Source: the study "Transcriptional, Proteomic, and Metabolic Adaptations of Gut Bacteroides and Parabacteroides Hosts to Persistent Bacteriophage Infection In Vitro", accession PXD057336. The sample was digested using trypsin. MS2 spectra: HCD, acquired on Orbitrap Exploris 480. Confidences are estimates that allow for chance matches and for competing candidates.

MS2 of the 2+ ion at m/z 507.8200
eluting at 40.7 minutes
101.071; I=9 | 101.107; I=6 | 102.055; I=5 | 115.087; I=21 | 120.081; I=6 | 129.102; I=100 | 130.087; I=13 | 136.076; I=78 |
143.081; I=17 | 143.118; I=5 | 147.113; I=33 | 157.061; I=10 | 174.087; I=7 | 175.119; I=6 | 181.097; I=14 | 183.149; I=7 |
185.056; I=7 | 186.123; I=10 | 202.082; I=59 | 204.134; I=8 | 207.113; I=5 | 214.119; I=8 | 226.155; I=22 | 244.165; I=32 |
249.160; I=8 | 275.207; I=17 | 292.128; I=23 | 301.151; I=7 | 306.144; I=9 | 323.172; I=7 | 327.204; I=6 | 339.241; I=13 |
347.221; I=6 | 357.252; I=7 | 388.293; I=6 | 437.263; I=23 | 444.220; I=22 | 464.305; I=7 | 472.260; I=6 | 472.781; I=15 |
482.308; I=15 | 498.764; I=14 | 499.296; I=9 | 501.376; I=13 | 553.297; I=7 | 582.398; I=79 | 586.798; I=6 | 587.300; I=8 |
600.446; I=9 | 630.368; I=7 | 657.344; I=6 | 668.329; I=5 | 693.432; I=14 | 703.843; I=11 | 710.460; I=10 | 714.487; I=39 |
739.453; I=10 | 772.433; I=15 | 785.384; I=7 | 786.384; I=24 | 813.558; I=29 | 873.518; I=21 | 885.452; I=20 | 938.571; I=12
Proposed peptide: SNVNVLIKK
Match confidence: 99%
Calculated monoisotopic mass: 1013.6233 Da; Explained intensity: 34%; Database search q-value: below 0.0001; Observed mass: 1013.625 Da; Order taken from the database: none
Annotation: y1-H2O (129.102), b2 (202.082), y6 (714.487), y1 (147.113), y7 (813.558), y2 (275.207), y4 (501.376), y1-NH3 (130.087), y5 (600.446), b3 (301.151), b2-NH3 (185.056), y8++ (464.305), a2 (174.087), y3 (388.293), internal-NVL (327.204), imm K (101.107)
Probably mixed in: AAYQPKLPK/2 at m/z 508.30, with b2 (143.081), y2 (244.165), b3 (306.144), y3 (357.252), y5 (582.398), y6 (710.460), b7 (772.433), y7 (873.518)